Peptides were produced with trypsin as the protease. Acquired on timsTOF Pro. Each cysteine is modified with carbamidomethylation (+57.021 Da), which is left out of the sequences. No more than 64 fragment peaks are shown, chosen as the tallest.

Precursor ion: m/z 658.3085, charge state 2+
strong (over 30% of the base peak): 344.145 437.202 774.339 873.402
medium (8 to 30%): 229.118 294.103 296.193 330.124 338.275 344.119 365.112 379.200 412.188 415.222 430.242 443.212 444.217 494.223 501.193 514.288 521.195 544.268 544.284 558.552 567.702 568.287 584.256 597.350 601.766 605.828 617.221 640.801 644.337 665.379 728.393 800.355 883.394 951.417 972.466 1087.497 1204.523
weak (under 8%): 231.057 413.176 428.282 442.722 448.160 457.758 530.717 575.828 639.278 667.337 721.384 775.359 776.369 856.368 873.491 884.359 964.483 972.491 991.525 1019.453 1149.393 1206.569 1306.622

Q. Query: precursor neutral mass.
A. Applying (m/z − 1.00728) × 2 yields 1314.602 Da.

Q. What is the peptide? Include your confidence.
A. LDDVVDDNPASR
Confidence: 99%

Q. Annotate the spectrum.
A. 430.242 = y4; 544.284 = y5; 774.339 = y7; 873.402 = y8; 437.202 = y8²⁺; 972.466 = y9; 1087.497 = y10; 601.766 = y11²⁺; 229.118 = b2; 344.145 = b3; 443.212 = b4; 856.368 = y8-NH3

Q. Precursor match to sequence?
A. Calculated m/z: 658.3099; error: -2.1 ppm.

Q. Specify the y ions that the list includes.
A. y4, y5, y7, y8, y9, y10 and y11.

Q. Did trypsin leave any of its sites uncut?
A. No missed sites.

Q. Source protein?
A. TonB-dependent receptor (CCNA_02910, A0A0H3CBS1), residues 897 to 908.